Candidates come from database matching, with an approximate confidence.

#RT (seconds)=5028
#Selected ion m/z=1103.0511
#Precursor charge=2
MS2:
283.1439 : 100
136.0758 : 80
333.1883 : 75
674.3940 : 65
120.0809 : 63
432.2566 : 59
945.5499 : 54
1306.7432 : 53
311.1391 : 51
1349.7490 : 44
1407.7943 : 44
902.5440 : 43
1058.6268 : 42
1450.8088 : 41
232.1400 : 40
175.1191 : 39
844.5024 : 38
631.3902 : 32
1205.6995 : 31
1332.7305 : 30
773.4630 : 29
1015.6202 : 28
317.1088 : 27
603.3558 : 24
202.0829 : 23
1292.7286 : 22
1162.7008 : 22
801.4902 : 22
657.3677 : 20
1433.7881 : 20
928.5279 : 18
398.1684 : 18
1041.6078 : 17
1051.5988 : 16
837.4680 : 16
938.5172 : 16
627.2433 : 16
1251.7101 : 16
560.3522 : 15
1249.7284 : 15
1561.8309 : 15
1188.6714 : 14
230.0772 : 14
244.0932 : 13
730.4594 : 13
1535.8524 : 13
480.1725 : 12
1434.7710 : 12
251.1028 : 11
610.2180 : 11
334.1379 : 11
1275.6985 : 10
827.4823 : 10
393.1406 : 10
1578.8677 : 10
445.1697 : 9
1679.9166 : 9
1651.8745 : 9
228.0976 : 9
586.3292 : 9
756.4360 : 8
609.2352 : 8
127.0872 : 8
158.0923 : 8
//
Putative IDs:
1) FYSNDQTGSFLTAVAK[Carbamyl]VTGR, 0.85
Elemental formula: C97H149N27O32 | Mass error: +0.7 ppm | Share of listed intensity explained: 74% | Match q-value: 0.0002
What each peak is:
ion	m/z
immonium F	120.0809
immonium Y	136.0758
y1-NH3	158.0923
y1	175.1191
internal SN	202.0829
internal ND	230.0772
y2	232.1400
internal DQ	244.0932
internal YS	251.1028
a2	283.1439
b2	311.1391
internal SND	317.1088
y3	333.1883
b3	398.1684
y4	432.2566
internal SNDQ	445.1697
internal YSND	480.1725
y5-NH3	586.3292
y5	603.3558
b5-H2O	609.2352
b5-NH3	610.2180
b5	627.2433
y6-NH3	657.3677
y6	674.3940
y7-NH3	756.4360
y7	773.4630
y8-NH3	827.4823
y8	844.5024
y9-NH3	928.5279
y9	945.5499
y10-NH3	1041.6078
y10	1058.6268
y11-NH3	1188.6714
y11	1205.6995
y12-NH3	1275.6985
y12	1292.7286
y13-NH3	1332.7305
y13	1349.7490
y14-NH3	1433.7881
y14	1450.8088
y15-NH3	1561.8309
y15	1578.8677

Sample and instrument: Digestion protease: trypsin.